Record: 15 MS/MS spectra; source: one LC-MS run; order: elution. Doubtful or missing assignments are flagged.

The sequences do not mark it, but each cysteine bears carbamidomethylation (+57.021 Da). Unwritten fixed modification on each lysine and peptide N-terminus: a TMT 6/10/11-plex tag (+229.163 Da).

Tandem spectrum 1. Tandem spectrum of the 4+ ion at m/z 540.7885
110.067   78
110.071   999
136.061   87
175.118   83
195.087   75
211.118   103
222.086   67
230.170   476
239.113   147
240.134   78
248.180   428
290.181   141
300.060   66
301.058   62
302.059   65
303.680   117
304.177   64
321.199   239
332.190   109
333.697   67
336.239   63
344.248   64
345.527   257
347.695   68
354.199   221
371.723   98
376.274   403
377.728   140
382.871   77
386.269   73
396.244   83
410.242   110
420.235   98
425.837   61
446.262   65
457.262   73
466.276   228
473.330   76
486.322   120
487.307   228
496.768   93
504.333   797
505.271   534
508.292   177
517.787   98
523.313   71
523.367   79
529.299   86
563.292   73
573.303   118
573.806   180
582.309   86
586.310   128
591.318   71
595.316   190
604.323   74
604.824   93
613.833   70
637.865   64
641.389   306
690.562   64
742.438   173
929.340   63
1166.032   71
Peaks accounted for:
* 110.071 = Imm-H
* 211.118 = internal-TH-CO
* 230.170 = tag ion
* 239.113 = internal-TH
* 304.177 = b3-NH3++
* 321.199 = y3++
* 347.695 = b4-NH3++
* 371.723 = y4++
* 376.274 = y1
* 386.269 = b1
* 420.235 = b6++
* 486.322 = y2-H2O
* 487.307 = y2-NH3
* 504.333 = y2
* 505.271 = b8-H3PO4++
* 604.323 = b10-H3PO4++
* 604.824 = b10-H3PO4++ 13C
* 641.389 = y3
* 742.438 = y4
Ranking:
1) RTHSAGTS(ph)PTITHQK - 85%
2) RTHSAGT(ph)SPTITHQK - 5%
3) RT(ph)HSAGTSPTITHQK - 5%
The peaks do not settle the modification site.
Molecular formula: C83[13C]8H153N26[15N]2O30P
Precursor mass error: -0.2 ppm
Matched intensity: 51%
Backbone bonds with an ion: 6 of 14
Protein match: Insulin receptor substrate 1 (IRS1, P35568)
Measured neutral mass: 2159.125 Da

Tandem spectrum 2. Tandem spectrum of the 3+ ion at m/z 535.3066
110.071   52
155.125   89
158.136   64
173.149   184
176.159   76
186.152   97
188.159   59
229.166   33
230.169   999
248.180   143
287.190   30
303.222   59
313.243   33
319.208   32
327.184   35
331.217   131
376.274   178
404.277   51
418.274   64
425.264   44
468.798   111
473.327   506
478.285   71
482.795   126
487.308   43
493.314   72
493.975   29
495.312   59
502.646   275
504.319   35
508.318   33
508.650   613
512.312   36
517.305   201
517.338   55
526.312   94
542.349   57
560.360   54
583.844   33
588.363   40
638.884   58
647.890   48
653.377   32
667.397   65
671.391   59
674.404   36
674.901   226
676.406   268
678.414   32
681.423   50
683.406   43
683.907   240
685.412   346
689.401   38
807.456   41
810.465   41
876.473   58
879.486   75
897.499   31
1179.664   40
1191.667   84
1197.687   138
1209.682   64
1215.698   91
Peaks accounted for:
* 230.169 = tag ion
* 303.222 = a1
* 331.217 = b1
* 376.274 = y1
* 418.274 = b3++
* 473.327 = y2
* 478.285 = b2
* 482.795 = b4++
* 502.646 = prec-H3PO4+++
* 517.305 = b5-H3PO4++
* 542.349 = y3-H3PO4
* 588.363 = y6-H3PO4++
* 671.391 = y4-H3PO4
Ranking:
1) TFKES(ph)PK - 99%
Molecular formula: C62[13C]12H122N12[15N]3O21P
Precursor mass error: -0.7 ppm
Matched intensity: 38%
Backbone bonds with an ion: 6 of 6
Protein match: Proliferation marker protein Ki-67 (MKI67, P46013)
Measured neutral mass: 1602.898 Da

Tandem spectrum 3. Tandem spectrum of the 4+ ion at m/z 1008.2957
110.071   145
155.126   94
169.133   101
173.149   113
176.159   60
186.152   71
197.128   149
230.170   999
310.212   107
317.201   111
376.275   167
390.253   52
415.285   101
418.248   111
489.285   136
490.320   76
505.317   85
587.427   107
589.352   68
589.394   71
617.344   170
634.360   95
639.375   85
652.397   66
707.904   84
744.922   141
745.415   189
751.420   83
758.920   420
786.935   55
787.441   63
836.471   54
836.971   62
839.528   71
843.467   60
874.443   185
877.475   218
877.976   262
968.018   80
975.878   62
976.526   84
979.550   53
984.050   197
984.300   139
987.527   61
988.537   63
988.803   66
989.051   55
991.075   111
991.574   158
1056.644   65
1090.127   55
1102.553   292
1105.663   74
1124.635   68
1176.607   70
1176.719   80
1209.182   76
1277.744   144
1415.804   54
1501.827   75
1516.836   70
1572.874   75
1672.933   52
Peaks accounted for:
* 110.071 = Imm-H
* 169.133 = internal-PV-CO
* 197.128 = internal-PV
* 230.170 = tag ion
* 310.212 = internal-PVI
* 317.201 = b1
* 376.275 = y1
* 390.253 = a2
* 415.285 = internal-GK
* 418.248 = b2
* 489.285 = b3
* 505.317 = y2
* 589.352 = a4
* 617.344 = b4
* 634.360 = y3
* 639.375 = y7++
* 707.904 = y8++
* 751.420 = y9++
* 758.920 = b10++
* 786.935 = y10++
* 787.441 = y10++ 13C
* 836.471 = y11++
* 836.971 = y11++ 13C
* 874.443 = b6
* 877.475 = b13-H3PO4++
* 877.976 = b13-H3PO4++ 13C
* 976.526 = b15-H3PO4++
* 987.527 = b7
* 988.537 = b7 13C
* 991.075 = y14++
* 991.574 = y14++ 13C
* 1090.127 = y16++
* 1102.553 = b8
* 1105.663 = y5
* 1124.635 = y17-H3PO4++
* 1277.744 = y7
* 1501.827 = y9
* 1516.836 = b10
* 1572.874 = y10
Ranking:
1) STAQQELDGKPAS(ph)PTPVIVASHTANKEEK - 98%
Molecular formula: C161[13C]16H294N41[15N]4O58P
Precursor mass error: -1.4 ppm
Matched intensity: 72%
Backbone bonds with an ion: 19 of 28
Protein match: Coatomer subunit beta' (COPB2, P35606)
Measured neutral mass: 4029.154 Da

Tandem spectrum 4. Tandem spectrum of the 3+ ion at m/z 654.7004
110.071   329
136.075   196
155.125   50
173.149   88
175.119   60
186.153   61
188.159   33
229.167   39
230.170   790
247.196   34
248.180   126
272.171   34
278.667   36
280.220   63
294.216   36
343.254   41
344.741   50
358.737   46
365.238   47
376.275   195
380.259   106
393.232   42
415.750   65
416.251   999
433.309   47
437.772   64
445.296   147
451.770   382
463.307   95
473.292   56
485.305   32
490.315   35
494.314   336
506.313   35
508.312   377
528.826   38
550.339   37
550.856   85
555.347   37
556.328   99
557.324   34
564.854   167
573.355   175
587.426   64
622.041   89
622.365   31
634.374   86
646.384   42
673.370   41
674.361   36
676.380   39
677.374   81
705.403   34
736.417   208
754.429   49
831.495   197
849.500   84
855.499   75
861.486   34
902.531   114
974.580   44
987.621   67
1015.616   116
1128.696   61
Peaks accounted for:
* 136.075 = Imm-Y
* 230.170 = tag ion
* 294.216 = b1++
* 358.737 = b2++
* 376.275 = y1
* 416.251 = b3++
* 445.296 = y2-H3PO4
* 451.770 = b4++
* 508.312 = b5++
* 564.854 = b6++
* 573.355 = y3-H3PO4
* 587.426 = b1
* 622.041 = prec-H3PO4+++
* 646.384 = b7++
* 736.417 = y4-H3PO4
* 831.495 = b3
* 849.500 = y5-H3PO4
* 902.531 = b4
* 987.621 = a5
* 1015.616 = b5
* 1128.696 = b6
Ranking:
1) KEDALLYQS(ph)K - 99%
Molecular formula: C77[13C]12H148N16[15N]3O27P
Precursor mass error: -2.5 ppm
Matched intensity: 61%
Backbone bonds with an ion: 8 of 9
Protein match: Emerin (EMD, P50402)
Measured neutral mass: 1961.079 Da

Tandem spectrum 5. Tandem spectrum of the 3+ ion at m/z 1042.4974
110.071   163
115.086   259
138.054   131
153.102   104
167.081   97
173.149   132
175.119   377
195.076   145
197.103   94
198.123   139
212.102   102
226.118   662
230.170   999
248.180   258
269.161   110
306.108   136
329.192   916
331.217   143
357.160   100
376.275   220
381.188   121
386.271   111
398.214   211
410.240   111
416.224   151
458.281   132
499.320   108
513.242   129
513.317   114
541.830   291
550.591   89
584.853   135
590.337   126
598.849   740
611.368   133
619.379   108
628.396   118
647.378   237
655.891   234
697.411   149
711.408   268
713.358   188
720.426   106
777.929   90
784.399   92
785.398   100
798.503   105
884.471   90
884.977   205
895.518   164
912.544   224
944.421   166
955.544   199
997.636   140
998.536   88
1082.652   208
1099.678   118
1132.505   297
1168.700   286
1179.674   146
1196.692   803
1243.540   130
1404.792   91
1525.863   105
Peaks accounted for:
* 175.119 = y1
* 198.123 = internal-PQ-CO
* 212.102 = internal-NP
* 226.118 = internal-PQ
* 230.170 = tag ion
* 306.108 = y5++
* 329.192 = y3
* 357.160 = internal-PQM
* 386.271 = b1
* 398.214 = y4-H3PO4
* 513.242 = y5-H3PO4
* 513.317 = b7++
* 541.830 = b8++
* 590.337 = b9-NH3++
* 598.849 = b9++
* 611.368 = b3-NH3
* 628.396 = b3
* 647.378 = b10++
* 711.408 = b11++
* 713.358 = y7-H3PO4
* 784.399 = y8-H3PO4
* 798.503 = b5
* 884.471 = b14++
* 895.518 = b6-NH3
* 912.544 = b6
* 944.421 = y9-H3PO4
* 1082.652 = b8
* 1132.505 = y11-H3PO4
* 1168.700 = a9
* 1179.674 = b9-NH3
* 1196.692 = b9
Ranking:
1) RLELGNLGNPQMSQQTSCASLDS(ph)PGR - 95%
Molecular formula: C121[13C]4H211N39[15N]O47PS2
Precursor mass error: +2.2 ppm
Matched intensity: 66%
Backbone bonds with an ion: 13 of 25
Protein match: Origin recognition complex subunit 1 (ORC1, Q13415)
Measured neutral mass: 3124.470 Da

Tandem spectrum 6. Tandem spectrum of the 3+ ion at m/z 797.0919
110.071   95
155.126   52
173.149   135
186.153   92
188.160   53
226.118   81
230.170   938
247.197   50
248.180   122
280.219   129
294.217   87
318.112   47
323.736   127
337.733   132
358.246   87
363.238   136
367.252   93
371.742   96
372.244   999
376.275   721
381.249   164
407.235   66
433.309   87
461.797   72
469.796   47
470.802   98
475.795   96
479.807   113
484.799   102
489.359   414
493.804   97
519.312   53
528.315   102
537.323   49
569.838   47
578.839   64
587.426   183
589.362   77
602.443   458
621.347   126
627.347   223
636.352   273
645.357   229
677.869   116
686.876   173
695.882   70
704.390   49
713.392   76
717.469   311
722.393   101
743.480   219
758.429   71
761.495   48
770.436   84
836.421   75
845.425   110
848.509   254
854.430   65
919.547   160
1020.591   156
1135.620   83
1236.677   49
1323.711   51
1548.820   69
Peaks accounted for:
* 226.118 = internal-PQ
* 230.170 = tag ion
* 294.217 = b1++
* 318.112 = internal-AMD
* 337.733 = b2++
* 372.244 = b3-H3PO4++
* 376.275 = y1
* 484.799 = b5-H3PO4++
* 489.359 = y2
* 528.315 = b6-H3PO4++
* 578.839 = b7-H3PO4++
* 587.426 = b1
* 602.443 = y3
* 636.352 = b8-H3PO4++
* 686.876 = b9-H3PO4++
* 717.469 = y4
* 722.393 = b10-H3PO4++
* 743.480 = b3-H3PO4
* 845.425 = b12-H3PO4++
* 848.509 = y5
* 919.547 = y6
* 1020.591 = y7
* 1135.620 = y8
* 1236.677 = y9
* 1323.711 = y10
* 1548.820 = y12
Ranking:
1) KSS(ph)PQSTDTAMDLLK - 85%
2) KSSPQS(ph)TDTAMDLLK - 15%
The peaks do not settle the modification site.
Molecular formula: C91[13C]12H177N21[15N]3O35PS
Precursor mass error: -1.7 ppm
Matched intensity: 64%
Backbone bonds with an ion: 13 of 14
Protein match: HMG domain-containing protein 4 (HMGXB4, Q9UGU5)
Measured neutral mass: 2388.254 Da

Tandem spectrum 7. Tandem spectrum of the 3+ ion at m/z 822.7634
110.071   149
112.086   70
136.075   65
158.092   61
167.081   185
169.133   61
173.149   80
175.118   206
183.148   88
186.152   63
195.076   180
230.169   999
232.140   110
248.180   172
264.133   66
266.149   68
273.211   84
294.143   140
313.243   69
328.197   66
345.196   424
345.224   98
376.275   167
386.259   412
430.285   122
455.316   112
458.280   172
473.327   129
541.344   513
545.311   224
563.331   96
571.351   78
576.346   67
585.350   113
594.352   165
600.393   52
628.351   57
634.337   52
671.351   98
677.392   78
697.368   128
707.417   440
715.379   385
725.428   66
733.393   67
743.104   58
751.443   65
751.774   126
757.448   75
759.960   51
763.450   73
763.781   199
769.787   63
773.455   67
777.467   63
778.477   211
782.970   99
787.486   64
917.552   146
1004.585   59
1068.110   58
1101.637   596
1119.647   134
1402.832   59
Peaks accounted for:
* 112.086 = Imm-R-NH3
* 158.092 = y1-NH3
* 175.118 = y1
* 230.169 = tag ion
* 232.140 = y2
* 328.197 = y3-NH3
* 345.196 = b1
* 345.224 = y3
* 430.285 = a2
* 455.316 = internal-PK
* 458.280 = b2
* 541.344 = y5
* 545.311 = b3
* 585.350 = b7-H3PO4++
* 628.351 = b4-H2O
* 634.337 = b7++
* 677.392 = b9-H3PO4++
* 707.417 = y7-H3PO4
* 715.379 = b5-H3PO4
* 778.477 = y13-H3PO4++
* 917.552 = y9-H3PO4
* 1004.585 = y10-H3PO4
* 1101.637 = y11-H3PO4
Ranking:
1) DLSTS(ph)PKPSPIPS(ph)PVLGR - 85%
2) DLST(ph)SPKPSPIPS(ph)PVLGR - 15%
The peaks do not settle the modification site.
Molecular formula: C98[13C]8H180N24[15N]2O36P2
Precursor mass error: -2.2 ppm
Matched intensity: 56%
Backbone bonds with an ion: 8 of 17
Protein match: EH domain-binding protein 1 (EHBP1, Q8NDI1)
Measured neutral mass: 2465.268 Da

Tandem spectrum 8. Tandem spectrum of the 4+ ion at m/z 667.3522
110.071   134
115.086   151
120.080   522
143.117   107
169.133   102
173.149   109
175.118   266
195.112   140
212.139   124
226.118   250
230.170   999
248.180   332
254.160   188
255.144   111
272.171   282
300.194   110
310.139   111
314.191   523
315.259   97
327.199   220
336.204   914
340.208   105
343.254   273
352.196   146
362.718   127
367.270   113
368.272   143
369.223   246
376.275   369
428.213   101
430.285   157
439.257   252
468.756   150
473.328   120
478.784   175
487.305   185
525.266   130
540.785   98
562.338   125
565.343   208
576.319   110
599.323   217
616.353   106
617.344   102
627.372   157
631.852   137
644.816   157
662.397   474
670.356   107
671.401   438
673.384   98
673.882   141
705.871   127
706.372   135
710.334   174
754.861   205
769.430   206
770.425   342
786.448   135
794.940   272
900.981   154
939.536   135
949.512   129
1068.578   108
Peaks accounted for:
* 120.080 = Imm-F
* 175.118 = y1
* 230.170 = tag ion
* 254.160 = y2-H2O
* 255.144 = y2-NH3
* 272.171 = y2
* 310.139 = internal-PPD
* 336.204 = b4-H3PO4++
* 478.784 = y9++
* 599.323 = y5-NH3
* 616.353 = y5
* 671.401 = b4-H3PO4
* 673.384 = y12++
* 673.882 = y12++ 13C
* 769.430 = y7-NH3
* 786.448 = y7
* 794.940 = y15++
* 900.981 = y17++
* 939.536 = y9-NH3
* 949.512 = y18++
* 1068.578 = y10-NH3
Ranking:
1) RTTT(ph)PPDSGVLFEGLGISTRPR - 80%
2) RTT(ph)TPPDSGVLFEGLGISTRPR - 5%
The peaks do not settle the modification site.
Protein match: E3 ubiquitin-protein ligase Topors (TOPORS, Q9NS56)
Measured neutral mass: 2665.380 Da

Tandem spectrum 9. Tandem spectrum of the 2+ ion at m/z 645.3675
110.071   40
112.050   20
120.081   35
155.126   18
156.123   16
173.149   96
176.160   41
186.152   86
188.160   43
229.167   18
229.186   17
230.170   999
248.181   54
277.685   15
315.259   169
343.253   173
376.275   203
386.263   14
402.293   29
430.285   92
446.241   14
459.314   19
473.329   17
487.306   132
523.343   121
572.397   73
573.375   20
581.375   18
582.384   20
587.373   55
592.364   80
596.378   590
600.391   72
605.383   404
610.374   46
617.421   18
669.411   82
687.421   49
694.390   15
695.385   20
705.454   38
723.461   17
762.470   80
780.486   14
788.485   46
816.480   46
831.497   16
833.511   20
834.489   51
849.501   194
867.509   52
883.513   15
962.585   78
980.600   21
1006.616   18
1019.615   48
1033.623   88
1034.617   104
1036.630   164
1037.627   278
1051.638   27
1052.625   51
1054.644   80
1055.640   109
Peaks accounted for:
* 120.081 = Imm-F
* 230.170 = tag ion
* 315.259 = a1
* 343.253 = b1
* 376.275 = y1
* 402.293 = a2
* 430.285 = b2
* 459.314 = a3
* 487.306 = b3
* 523.343 = y2
* 572.397 = a4
* 582.384 = b4-H2O
* 592.364 = y3-H3PO4
* 596.378 = prec-H3PO4++
* 600.391 = b4
* 669.411 = b5-H3PO4
* 705.454 = y4-H3PO4
* 762.470 = y5-H3PO4
* 816.480 = b6-H3PO4
* 849.501 = y6-H3PO4
Ranking:
1) LSGLS(ph)FK - 99%
Molecular formula: C51[13C]8H99N10[15N]2O17P
Precursor mass error: +0.5 ppm
Matched intensity: 57%
Backbone bonds with an ion: 6 of 6
Protein match: MARCKS-related protein (MARCKSL1, P49006)
Measured neutral mass: 1288.720 Da

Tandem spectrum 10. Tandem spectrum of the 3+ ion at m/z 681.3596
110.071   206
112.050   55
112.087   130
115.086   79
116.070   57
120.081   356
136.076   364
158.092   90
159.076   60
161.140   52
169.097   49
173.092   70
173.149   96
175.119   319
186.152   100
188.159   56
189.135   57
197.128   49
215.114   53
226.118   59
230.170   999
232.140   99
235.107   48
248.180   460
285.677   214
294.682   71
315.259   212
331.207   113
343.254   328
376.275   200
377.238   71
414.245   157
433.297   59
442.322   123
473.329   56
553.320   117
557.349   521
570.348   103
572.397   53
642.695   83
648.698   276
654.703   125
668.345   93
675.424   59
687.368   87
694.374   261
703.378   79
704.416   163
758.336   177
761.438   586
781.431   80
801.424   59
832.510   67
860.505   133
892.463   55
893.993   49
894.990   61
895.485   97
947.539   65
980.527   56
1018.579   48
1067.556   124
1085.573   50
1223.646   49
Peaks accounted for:
* 112.087 = Imm-R-NH3
* 120.081 = Imm-F
* 158.092 = y1-NH3
* 159.076 = internal-SA
* 175.119 = y1
* 215.114 = y2-NH3
* 230.170 = tag ion
* 232.140 = y2
* 285.677 = y5-H3PO4++
* 315.259 = a1
* 331.207 = y3
* 343.254 = b1
* 414.245 = y4-H3PO4
* 442.322 = b2
* 557.349 = b3
* 570.348 = y5-H3PO4
* 648.698 = prec-H3PO4+++
* 694.374 = y13-H3PO4++
* 704.416 = b4
* 761.438 = b5
* 801.424 = y15-H3PO4++
* 832.510 = a6
* 860.505 = b6
* 947.539 = b7
* 1018.579 = b8
Ranking:
1) LVDFGVSAQLDRT(ph)VGR - 99%
Molecular formula: C83[13C]4H146N24[15N]O29P
Precursor mass error: +0.5 ppm
Matched intensity: 59%
Backbone bonds with an ion: 11 of 15
Measured neutral mass: 2041.057 Da

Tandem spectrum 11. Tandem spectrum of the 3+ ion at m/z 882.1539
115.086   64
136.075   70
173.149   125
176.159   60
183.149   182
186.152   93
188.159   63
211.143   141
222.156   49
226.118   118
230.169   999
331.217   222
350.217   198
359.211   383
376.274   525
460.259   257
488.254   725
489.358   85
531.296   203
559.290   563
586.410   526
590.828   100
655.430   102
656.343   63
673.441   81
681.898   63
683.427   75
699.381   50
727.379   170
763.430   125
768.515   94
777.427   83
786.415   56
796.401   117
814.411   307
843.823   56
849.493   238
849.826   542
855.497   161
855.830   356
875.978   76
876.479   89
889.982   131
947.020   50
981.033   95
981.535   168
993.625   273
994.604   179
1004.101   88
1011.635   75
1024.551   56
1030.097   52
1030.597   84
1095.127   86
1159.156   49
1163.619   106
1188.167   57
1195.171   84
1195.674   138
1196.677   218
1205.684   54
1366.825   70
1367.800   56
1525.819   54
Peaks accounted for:
* 136.075 = Imm-Y
* 183.149 = internal-PL-CO
* 211.143 = internal-PL
* 226.118 = internal-PQ
* 230.169 = tag ion
* 331.217 = a1
* 359.211 = b1
* 376.274 = y1
* 460.259 = a2
* 488.254 = b2
* 489.358 = y2
* 531.296 = a3
* 559.290 = b3
* 586.410 = y3
* 590.828 = b9++
* 655.430 = y4-H3PO4
* 656.343 = b4
* 699.381 = a5
* 727.379 = b5
* 768.515 = y5-H3PO4
* 777.427 = b12++
* 786.415 = a6
* 796.401 = b6-H2O
* 814.411 = b6
* 849.493 = prec-H3PO4+++
* 849.826 = prec-H3PO4+++ 13C
* 876.479 = prec-NH3+++
* 889.982 = b14++
* 981.033 = b16-H3PO4++
* 981.535 = b16-H3PO4++ 13C
* 993.625 = y7-H3PO4
* 1024.551 = b8
* 1163.619 = b9-NH3
* 1366.825 = y10-H3PO4
Ranking:
1) EEAPASPLRPLYPQIS(ph)PLK - 99%
Molecular formula: C113[13C]8H197N26[15N]2O35P
Precursor mass error: -1.7 ppm
Matched intensity: 73%
Backbone bonds with an ion: 13 of 18
Protein match: Forkhead box protein K1 (FOXK1, P85037)
Measured neutral mass: 2643.440 Da

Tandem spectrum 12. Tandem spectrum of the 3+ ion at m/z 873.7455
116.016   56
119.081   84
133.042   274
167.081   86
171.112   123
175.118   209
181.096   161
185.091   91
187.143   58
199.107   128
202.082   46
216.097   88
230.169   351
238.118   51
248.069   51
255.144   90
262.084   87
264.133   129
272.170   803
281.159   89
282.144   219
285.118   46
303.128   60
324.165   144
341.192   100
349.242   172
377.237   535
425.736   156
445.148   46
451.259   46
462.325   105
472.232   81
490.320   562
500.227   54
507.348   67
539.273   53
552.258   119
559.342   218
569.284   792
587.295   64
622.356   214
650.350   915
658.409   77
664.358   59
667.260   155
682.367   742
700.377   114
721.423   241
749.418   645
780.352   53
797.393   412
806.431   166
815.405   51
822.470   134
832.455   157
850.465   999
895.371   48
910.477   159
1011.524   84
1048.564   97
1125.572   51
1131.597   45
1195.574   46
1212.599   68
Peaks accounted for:
* 133.042 = Imm-C(cam)
* 171.112 = internal-TP-CO
* 175.118 = y1
* 181.096 = internal-TP-H2O
* 199.107 = internal-TP
* 202.082 = internal-SN
* 216.097 = internal-NT
* 230.169 = tag ion
* 248.069 = internal-CS
* 255.144 = y2-NH3
* 262.084 = internal-TC
* 272.170 = y2
* 285.118 = internal-SNT-H2O
* 303.128 = internal-SNT
* 341.192 = y3-H3PO4
* 349.242 = a1
* 377.237 = b1
* 462.325 = a2
* 472.232 = y4-H3PO4
* 490.320 = b2
* 569.284 = y5-H3PO4
* 622.356 = a3
* 650.350 = b3
* 667.260 = y5
* 682.367 = y6-H3PO4
* 721.423 = a4
* 749.418 = b4
* 797.393 = y7-H3PO4
* 822.470 = a5
* 832.455 = b5-H2O
* 850.465 = b5
* 895.371 = y7
* 910.477 = y8-H3PO4
* 1011.524 = y9-H3PO4
* 1048.564 = b7
* 1125.572 = y10-H3PO4
* 1131.597 = b8-H2O
* 1212.599 = y11-H3PO4
Ranking:
1) FICVTPTTCSNTIDLPMS(ph)PR - 99%
Molecular formula: C106[13C]4H181N27[15N]O37PS3
Precursor mass error: -0.0 ppm
Matched intensity: 81%
Backbone bonds with an ion: 10 of 19
Protein match: Signal transducer and activator of transcription 3 (STAT3, P40763)
Measured neutral mass: 2618.215 Da

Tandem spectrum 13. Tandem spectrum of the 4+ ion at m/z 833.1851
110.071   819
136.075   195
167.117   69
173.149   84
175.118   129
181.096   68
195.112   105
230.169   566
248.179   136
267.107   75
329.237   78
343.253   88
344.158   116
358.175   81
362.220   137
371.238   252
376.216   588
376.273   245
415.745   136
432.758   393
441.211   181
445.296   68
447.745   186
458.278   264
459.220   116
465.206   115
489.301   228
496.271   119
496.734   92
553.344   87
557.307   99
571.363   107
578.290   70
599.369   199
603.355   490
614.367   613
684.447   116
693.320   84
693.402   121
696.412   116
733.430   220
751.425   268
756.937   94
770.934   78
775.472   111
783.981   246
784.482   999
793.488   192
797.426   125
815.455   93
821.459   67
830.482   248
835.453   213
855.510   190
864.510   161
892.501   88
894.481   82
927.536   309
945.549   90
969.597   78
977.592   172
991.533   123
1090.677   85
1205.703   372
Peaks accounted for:
* 110.071 = Imm-H
* 136.075 = Imm-Y
* 167.117 = internal-PP-CO
* 175.118 = y1
* 195.112 = internal-PP
* 230.169 = tag ion
* 267.107 = internal-HE
* 329.237 = b1
* 358.175 = internal-PPY
* 371.238 = y3
* 376.216 = b5++
* 432.758 = b6++
* 447.745 = y8-H3PO4++
* 459.220 = internal-PPYT
* 465.206 = internal-PTHE
* 489.301 = b7++
* 496.271 = y9-H3PO4++
* 496.734 = y8++
* 553.344 = y5-H3PO4
* 557.307 = b13+++
* 578.290 = internal-PTHEL
* 603.355 = b9++
* 614.367 = b4
* 693.402 = b11-H2O++
* 751.425 = b5
* 770.934 = b12++
* 797.426 = y7-H3PO4
* 835.453 = b13++
* 864.510 = b6
* 894.481 = y8-H3PO4
* 977.592 = b7
* 991.533 = y9-H3PO4
* 1090.677 = b8
* 1205.703 = b9
Ranking:
1) VLGDHLLLDPTHELPPYTPPPM(ox)LS(ph)PVR - 99%
Molecular formula: C147[13C]4H239N35[15N]O44PS
Precursor mass error: -0.6 ppm
Matched intensity: 59%
Backbone bonds with an ion: 12 of 26
Protein match: Transcriptional-regulating factor 1 (TRERF1, Q96PN7)
Measured neutral mass: 3328.711 Da

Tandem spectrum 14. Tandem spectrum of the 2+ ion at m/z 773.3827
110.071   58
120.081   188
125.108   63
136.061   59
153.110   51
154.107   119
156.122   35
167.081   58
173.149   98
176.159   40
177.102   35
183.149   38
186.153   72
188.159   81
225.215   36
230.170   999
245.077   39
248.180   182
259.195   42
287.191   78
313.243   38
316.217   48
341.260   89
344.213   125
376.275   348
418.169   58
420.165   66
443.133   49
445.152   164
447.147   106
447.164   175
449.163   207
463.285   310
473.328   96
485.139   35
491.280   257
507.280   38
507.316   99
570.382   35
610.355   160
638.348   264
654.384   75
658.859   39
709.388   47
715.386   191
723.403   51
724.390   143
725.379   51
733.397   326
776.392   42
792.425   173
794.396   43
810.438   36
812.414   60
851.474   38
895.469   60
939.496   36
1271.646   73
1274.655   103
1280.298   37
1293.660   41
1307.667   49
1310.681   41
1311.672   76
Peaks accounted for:
* 120.081 = Imm-F
* 230.170 = tag ion
* 259.195 = a1
* 287.191 = b1
* 316.217 = a2
* 344.213 = b2
* 376.275 = y1
* 463.285 = a3
* 491.280 = b3
* 507.316 = y2
* 610.355 = a4
* 638.348 = b4
* 654.384 = y3
* 723.403 = y4-H3PO4
* 724.390 = prec-H3PO4++
* 725.379 = b5
* 794.396 = b6-H3PO4
* 810.438 = y5-H3PO4
Ranking:
1) GGFFSS(ph)FMK - 99%
Molecular formula: C64[13C]8H107N12[15N]2O19PS
Precursor mass error: +0.3 ppm
Matched intensity: 48%
Backbone bonds with an ion: 8 of 8
Protein match: Tyrosine-protein kinase ABL2 (ABL2, P42684)
Measured neutral mass: 1544.751 Da

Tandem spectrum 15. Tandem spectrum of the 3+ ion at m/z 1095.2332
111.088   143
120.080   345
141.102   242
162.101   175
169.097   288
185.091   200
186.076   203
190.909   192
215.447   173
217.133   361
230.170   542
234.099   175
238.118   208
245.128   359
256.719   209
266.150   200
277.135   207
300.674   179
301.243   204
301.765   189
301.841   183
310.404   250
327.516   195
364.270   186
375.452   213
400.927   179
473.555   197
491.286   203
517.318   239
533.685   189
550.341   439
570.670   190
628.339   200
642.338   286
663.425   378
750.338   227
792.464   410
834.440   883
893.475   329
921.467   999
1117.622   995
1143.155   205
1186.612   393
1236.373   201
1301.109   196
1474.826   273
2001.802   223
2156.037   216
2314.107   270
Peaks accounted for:
* 120.080 = Imm-F
* 230.170 = tag ion
* 301.243 = a1
* 517.318 = b3
* 550.341 = y3
* 663.425 = y4
* 792.464 = y5
* 834.440 = b6
* 893.475 = a7
* 921.467 = b7
* 1117.622 = y8
* 1186.612 = b10-H3PO4
* 1474.826 = y11
Ranking:
1) VSTTTDSPVS(ph)PAQAASPFIPLDELSSK - 85%
Molecular formula: C136[13C]8H234N31[15N]2O51P
Precursor mass error: +3.0 ppm
Matched intensity: 45%
Backbone bonds with an ion: 8 of 26
Protein match: PPP2R1A-PPP2R2A-interacting phosphatase regulator 1 (PABIR1, Q96E09)
Measured neutral mass: 3282.678 Da

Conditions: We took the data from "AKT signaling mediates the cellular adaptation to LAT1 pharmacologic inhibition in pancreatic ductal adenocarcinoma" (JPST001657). This sample is of Homo sapiens origin. Protease: trypsin. MS/MS acquired on Q Exactive.